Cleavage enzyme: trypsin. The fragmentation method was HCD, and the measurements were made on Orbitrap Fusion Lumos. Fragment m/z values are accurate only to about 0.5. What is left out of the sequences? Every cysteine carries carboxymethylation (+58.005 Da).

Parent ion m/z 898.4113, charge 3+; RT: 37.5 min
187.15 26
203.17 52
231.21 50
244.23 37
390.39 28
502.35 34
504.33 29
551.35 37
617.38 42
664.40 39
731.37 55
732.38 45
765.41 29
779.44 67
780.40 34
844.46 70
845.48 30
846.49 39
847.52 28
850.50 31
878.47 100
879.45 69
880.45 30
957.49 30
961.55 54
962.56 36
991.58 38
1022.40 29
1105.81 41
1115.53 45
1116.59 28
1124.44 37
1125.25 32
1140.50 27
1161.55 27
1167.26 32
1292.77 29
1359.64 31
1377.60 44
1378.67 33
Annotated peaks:
844.46,y_8
731.37,y_7
203.17,a_2
231.21,b_2
1115.53,y_11
1377.60,y_13
617.38,y_6
244.23,y_2
502.35,y_5
1378.67,y_13 M+1
957.49,y_9
845.48,y_8 M+1
1022.40,b_11-18
1116.59,y_11 M+1
Rank 1: MVFTSSADGGSYICTGTLLNN[+0.9840]GNSPK
Estimated probability: 85%
Next best: another sequence or form [15%]
Molecular formula: C113H177N29O43S2 | Theoretical neutral mass: 2692.1996 Da | Precursor neutral mass: 2692.212 Da | Order not fixed by the main ion series: M1-V2, F3-I13, C14-T15, G16-T17, G22-S24, P25-K26